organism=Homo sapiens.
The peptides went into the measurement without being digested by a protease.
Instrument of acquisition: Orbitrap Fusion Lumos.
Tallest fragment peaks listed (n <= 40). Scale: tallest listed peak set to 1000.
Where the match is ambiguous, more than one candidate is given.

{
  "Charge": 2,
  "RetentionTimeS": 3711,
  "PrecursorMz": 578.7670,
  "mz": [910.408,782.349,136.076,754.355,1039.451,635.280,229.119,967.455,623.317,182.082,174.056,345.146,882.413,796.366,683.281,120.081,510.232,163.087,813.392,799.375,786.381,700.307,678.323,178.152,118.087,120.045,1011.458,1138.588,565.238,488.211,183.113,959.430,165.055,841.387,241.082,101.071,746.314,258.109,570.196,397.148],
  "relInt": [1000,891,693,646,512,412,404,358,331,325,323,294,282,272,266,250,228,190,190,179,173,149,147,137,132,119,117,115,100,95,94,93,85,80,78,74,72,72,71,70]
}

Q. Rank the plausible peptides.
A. SERDFFQEV
Certainty: 99%

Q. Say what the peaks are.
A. imm Q = 101.07 | y1 = 118.09 | imm F = 120.08 | y2-H2O = 229.12 | b4 = 488.21 | b5 = 635.28 | a6 = 754.36 | b6 = 782.35 | a7 = 882.41 | b7 = 910.41 | a8 = 1011.46 | b8 = 1039.45

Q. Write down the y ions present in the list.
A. y1.

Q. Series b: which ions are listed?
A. b4, b5, b6, b7 and b8.